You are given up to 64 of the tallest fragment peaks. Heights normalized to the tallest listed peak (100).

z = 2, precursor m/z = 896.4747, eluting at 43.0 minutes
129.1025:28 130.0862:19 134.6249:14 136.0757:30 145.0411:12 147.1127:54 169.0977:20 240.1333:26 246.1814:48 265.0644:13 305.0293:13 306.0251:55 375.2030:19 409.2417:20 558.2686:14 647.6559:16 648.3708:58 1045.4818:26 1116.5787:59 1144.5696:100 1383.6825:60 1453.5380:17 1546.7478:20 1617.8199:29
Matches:
1. VEVNDRQGFVPAAYVK | 0.90
PTMs: none
Precursor mass error: +1.8 ppm
Matched intensity: 70%
Organism: Homo sapiens
Peak labels: y1-H2O 129.1025 | y1-NH3 130.0862 | imm Y 136.0757 | y1 147.1127 | int PA 169.0977 | int PAA 240.1333 | y2 246.1814 | y3 409.2417 | y6 648.3708 | a10 1116.5787 | b10 1144.5696 | b13 1383.6825 | b14 1546.7478

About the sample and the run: The sample analysed here came from Homo sapiens. Recorded for this sample: run type: fraction series; material: kidney cortex biopsy, pooled; fraction: gel slice 04. Cleavage enzyme: trypsin. Instrument = Q Exactive HF.